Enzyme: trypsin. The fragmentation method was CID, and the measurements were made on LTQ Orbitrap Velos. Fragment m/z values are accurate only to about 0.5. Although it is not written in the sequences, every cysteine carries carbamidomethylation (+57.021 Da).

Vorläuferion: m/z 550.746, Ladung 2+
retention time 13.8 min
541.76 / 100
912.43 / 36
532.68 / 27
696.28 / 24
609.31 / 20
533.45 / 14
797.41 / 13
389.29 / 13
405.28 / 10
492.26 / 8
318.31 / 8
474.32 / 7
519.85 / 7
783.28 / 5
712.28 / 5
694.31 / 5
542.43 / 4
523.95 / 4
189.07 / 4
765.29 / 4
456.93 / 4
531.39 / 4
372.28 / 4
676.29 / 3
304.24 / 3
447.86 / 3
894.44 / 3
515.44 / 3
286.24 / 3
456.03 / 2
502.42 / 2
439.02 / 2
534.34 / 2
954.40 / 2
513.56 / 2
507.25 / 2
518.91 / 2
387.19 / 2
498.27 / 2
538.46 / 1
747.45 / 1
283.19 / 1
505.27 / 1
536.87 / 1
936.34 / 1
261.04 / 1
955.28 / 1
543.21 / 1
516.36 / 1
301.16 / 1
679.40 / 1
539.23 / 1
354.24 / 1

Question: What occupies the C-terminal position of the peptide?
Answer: Lysine (K)

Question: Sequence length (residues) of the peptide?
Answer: The peptide has 11 residues.

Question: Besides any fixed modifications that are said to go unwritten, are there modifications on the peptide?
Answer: No reportable modification.

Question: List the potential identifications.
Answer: STDTSGYAGNK
Est. probability: 0.99

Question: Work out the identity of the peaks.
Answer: y3 +GNK 318.31, y4 +A 389.29, y6 +GY 609.31, y7 +S 696.28, y8 +T 797.41, y9 +D 912.43, y9 2+ 456.93, b2 +ST 189.07, b3 +D 304.24, b4 +T 405.28, b5 +S 492.26, b7 +GY 712.28, b8 +A 783.28, b10 +GN 954.40, y4-NH3 372.28, y9-H2O 894.44, b3-H2O 286.24, b5-H2O 474.32, b7-H2O 694.31, b8-H2O 765.29, prec-H2O 2+ 541.76, b10 isotope 955.28